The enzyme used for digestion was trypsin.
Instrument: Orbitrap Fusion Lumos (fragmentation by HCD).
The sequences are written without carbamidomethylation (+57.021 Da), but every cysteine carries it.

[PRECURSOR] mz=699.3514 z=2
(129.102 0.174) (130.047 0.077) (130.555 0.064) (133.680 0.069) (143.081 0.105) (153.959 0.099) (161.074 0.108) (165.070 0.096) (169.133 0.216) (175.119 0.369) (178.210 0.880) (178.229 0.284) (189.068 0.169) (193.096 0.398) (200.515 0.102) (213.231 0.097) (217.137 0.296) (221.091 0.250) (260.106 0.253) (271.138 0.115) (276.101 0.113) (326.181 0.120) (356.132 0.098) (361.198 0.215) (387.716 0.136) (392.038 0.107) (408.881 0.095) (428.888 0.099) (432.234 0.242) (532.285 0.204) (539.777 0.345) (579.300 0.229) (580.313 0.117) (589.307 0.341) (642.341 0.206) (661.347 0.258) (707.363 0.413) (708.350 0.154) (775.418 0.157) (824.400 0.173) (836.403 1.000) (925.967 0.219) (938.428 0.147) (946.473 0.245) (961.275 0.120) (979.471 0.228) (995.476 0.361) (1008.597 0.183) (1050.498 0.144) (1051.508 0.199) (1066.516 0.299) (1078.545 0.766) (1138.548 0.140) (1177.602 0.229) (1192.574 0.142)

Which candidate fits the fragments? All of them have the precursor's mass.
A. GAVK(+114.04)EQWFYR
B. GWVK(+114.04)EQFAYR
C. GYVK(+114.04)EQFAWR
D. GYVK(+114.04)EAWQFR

The peptide is GYVK(+114.04)EQFAWR (C).

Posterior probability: 99%
Peak assignments:
175.12 y1
361.20 y2
432.23 y3
579.30 y4
707.36 y5
836.40 y6
1078.55 y7
539.78 y7(2+)
1177.60 y8
589.31 y8(2+)
221.09 b2
580.31 y8-H2O(2+)
193.10 a2